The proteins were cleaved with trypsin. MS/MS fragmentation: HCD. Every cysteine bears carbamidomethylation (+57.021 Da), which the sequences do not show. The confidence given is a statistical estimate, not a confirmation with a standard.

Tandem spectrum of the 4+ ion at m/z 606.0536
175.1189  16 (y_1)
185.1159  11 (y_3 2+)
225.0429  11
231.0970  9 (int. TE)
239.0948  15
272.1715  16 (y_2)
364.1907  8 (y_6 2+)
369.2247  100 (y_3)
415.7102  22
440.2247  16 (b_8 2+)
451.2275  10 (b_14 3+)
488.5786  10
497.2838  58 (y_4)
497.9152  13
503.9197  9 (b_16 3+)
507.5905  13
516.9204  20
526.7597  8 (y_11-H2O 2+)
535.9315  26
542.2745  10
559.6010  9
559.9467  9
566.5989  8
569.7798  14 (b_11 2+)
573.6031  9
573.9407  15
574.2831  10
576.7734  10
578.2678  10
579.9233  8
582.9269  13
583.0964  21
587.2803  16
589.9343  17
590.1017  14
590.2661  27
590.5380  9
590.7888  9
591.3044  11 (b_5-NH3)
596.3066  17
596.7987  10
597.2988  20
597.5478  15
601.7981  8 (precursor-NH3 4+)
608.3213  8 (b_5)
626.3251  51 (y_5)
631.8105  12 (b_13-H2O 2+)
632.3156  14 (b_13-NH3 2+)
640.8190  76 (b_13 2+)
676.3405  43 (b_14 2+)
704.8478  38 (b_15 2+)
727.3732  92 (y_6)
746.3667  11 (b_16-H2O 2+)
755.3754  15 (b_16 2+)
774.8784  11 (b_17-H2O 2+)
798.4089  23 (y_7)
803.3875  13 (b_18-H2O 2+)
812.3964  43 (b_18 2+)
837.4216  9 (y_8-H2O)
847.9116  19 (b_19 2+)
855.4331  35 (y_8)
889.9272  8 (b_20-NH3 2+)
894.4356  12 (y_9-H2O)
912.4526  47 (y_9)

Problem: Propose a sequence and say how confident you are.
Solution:
1. HRGEKEAAGTTAAAGTGGATEQPPR | confident